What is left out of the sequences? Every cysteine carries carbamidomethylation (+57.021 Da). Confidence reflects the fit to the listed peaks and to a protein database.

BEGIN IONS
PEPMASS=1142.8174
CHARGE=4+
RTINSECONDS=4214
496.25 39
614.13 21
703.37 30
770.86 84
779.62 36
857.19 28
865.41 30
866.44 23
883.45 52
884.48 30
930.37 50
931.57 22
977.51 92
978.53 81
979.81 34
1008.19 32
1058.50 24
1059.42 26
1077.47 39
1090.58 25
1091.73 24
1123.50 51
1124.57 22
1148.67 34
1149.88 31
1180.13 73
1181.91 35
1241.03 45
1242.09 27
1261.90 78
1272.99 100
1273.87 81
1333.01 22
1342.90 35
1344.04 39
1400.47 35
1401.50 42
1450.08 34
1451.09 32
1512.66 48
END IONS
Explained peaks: 496.25 -> y4, 779.62 -> b14++, 857.19 -> y15++, 1008.19 -> y18++, 1123.50 -> y20++, 1181.91 -> y10, 1272.99 -> b34+++, 1342.90 -> b12 or y23++, 1400.47 -> y24++, 1450.08 -> y25++
Top candidate: ENLNSDRGPM[Oxidation]LVNTLVDYYLETSSQPALHILTTLQEPHDK
ID confidence: highly likely, 90%
Runners-up: -
Formula: C199H315N53O68S; Intensity explained: 25%; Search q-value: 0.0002; Protein match: Hamartin (TSC1, Q92574); Location: 31-70; Protein's organism: Homo sapiens; Order not shown by the fragments: E1-T14, D17-L20, E21-T22, S23-Q25, P26-I30, L31-L34, Q35-E36, P37-K40

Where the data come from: Species listed for the study: Homo sapiens and Human coronavirus OC43. Conditions of this sample: strain: HEK293; material: cells. Proteolysis: trypsin. Instrument = Orbitrap Fusion Lumos; fragmentation = HCD. Fragment m/z values are accurate only to about 0.5.